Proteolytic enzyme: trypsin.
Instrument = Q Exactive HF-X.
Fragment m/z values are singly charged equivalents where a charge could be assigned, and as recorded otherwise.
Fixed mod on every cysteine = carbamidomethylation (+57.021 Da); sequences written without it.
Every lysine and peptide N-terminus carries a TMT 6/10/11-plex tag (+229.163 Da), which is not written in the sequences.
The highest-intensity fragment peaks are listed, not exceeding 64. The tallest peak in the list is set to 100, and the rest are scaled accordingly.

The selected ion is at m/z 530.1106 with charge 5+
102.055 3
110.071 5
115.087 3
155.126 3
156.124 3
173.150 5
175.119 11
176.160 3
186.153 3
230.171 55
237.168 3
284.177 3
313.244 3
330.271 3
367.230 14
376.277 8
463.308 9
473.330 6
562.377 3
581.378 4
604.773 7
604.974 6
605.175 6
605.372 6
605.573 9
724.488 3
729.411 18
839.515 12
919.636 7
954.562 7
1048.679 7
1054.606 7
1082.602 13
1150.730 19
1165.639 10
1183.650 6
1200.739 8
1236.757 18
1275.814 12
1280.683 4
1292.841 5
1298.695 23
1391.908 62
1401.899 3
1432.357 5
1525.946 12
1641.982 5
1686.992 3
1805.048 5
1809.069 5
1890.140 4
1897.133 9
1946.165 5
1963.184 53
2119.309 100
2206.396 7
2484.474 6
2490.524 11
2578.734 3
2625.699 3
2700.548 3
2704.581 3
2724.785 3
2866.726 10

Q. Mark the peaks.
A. y1 +K (376.277), y2 +S (463.308), y3 +V (562.377), y4 +K (919.636), y5 +E (1048.679), y7 +ST (1236.757), b2 +KH (724.488), b3 +D (839.515), b5 +NE (1082.602), b6 +T (1183.650), b6-H2O (1165.639), a5 (1054.606), imm(E) (102.055), imm(H) (110.071), whole tag (230.171)

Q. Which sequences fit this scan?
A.
#1 KHDNETNLSTEKVSK (very strong, 98%)

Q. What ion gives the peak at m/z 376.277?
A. Peak at m/z 376.277, assigned y1: the last residue (K), charge 1+.

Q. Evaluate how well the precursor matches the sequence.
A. +0.2 ppm, based on a calculated m/z of 530.1105.